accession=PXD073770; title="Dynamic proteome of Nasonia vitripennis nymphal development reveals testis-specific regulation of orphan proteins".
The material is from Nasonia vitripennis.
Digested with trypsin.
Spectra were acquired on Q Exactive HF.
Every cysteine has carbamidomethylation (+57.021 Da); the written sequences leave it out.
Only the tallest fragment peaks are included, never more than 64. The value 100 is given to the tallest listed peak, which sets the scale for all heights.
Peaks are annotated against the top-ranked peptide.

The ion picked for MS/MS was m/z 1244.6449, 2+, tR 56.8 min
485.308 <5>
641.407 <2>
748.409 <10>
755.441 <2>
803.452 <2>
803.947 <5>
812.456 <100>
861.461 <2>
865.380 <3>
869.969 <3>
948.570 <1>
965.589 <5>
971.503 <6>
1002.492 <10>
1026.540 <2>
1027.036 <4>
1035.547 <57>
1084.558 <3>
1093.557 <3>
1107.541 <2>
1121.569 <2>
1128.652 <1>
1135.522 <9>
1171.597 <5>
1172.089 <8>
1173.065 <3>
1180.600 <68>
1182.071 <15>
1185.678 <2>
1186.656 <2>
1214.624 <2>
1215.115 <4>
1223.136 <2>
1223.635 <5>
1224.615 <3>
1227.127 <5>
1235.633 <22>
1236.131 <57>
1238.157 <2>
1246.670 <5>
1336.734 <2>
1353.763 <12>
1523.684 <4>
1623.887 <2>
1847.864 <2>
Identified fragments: 485.308 (y4), 641.407 (y5), 755.441 (y6), 965.589 (y8), 1128.652 (y9), 1185.678 (y10), 1353.763 (y12), 1623.887 (y14), 812.456 (y14++), 869.969 (y15++), 1035.547 (y18++), 1121.569 (y20++), 865.380 (b8), 1135.522 (b10), 1523.684 (b14), 1847.864 (b17), 1002.492 (b18++), 1107.541 (b20++), 1171.597 (b21++), 948.570 (y8-NH3), 1336.734 (y12-NH3), 803.947 (y14-NH3++), 861.461 (y15-NH3++), 1026.540 (y18-H2O++), 1027.036 (y18-NH3++), 1084.558 (y19-NH3++), 1235.633 (precursor-H2O++), 1236.131 (precursor-NH3++), 1172.089 (b21++ iso1)
Top hit: VFGDSLMDNRPAGYPLNRPIQK (confidence 0.99)
Modifications: none; Monoisotopic mass: 2487.2693 Da; Explained intensity: 71%; Measured neutral mass: 2487.275 Da; Order not fixed by the main ion series: V1-F2, G3-D4, S5-M7, N9-R10, P11-A12, P15-L16, P19-I20